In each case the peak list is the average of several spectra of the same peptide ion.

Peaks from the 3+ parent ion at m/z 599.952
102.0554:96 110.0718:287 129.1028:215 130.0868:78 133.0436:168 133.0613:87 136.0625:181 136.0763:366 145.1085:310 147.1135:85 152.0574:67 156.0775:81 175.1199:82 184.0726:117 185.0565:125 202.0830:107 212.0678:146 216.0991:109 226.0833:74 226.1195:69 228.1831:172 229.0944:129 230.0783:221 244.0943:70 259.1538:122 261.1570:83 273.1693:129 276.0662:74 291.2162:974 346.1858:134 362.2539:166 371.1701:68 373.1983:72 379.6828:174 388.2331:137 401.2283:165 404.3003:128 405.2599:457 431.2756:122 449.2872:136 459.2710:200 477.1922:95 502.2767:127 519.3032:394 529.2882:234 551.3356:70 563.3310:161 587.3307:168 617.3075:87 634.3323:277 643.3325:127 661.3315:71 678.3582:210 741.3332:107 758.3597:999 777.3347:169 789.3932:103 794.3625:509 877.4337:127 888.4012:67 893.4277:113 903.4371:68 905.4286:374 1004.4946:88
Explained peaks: [(291.22, "y1"), (405.26, "y2"), (519.30, "y3"), (634.33, "y4"), (794.36, "y5"), (893.43, "y6"), (273.17, "b1"), (401.23, "b2"), (529.29, "b3"), (643.33, "b4"), (758.36, "b5"), (905.43, "b6"), (1004.49, "b7"), (388.23, "y2-NH3"), (502.28, "y3-NH3"), (617.31, "y4-NH3"), (777.33, "y5-NH3"), (741.33, "b5-NH3"), (888.40, "b6-NH3"), (877.43, "a6"), (202.08, "int. ND-CO"), (229.09, "int. NN"), (230.08, "int. ND"), (276.07, "int. C[Carbamidomethyl]D"), (371.17, "int. QQN"), (133.04, "imm(C(cam))"), (145.11, "whole tag")]
Assignment: [iTRAQ4plex]-QQQNDFVC[Carbamidomethyl]DNNK[iTRAQ4plex]
Est. probability: 99%
PTMs: an iTRAQ 4-plex tag on the N-terminus, carbamidomethylation on C8 and an iTRAQ 4-plex tag on K12
Theoretical neutral mass: 1796.8355 Da
Matched intensity: 58%
Source protein: Reticulocyte-binding protein homolog 1 (RH1, P86148)
Residues whose order the peaks leave open: none

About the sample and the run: The sample analysed here came from Plasmodium falciparum. Fragmentation = HCD.